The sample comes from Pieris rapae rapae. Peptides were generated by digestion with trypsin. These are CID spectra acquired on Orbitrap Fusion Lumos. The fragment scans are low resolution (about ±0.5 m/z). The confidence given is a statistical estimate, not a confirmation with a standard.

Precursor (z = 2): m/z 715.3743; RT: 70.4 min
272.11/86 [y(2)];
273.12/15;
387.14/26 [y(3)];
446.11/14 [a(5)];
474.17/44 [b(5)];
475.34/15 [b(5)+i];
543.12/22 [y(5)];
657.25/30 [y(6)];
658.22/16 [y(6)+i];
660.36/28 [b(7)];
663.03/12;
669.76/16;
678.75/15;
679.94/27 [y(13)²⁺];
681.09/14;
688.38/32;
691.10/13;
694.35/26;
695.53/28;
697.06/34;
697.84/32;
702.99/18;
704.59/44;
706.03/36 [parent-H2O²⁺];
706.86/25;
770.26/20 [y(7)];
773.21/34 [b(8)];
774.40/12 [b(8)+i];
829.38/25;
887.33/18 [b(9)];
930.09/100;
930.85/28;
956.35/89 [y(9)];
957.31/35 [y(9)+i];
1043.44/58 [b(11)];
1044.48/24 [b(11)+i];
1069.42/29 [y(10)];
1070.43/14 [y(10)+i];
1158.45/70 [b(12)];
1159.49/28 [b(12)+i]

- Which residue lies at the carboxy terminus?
  Arginine, i.e. R.

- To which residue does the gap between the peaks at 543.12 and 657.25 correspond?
  The difference is 114.13, which corresponds to asparagine (N), residue mass 114.04.

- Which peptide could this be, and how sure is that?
  AAAFIGEINGVDPR 99%

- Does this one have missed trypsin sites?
  Zero missed sites.

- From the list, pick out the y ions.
  y2, y3, y5, y6, y7, y9, y10 and y13.

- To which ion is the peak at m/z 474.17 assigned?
  It is b(5) at m/z 474.17: the first 5 residues (AAAFI), charge 1+.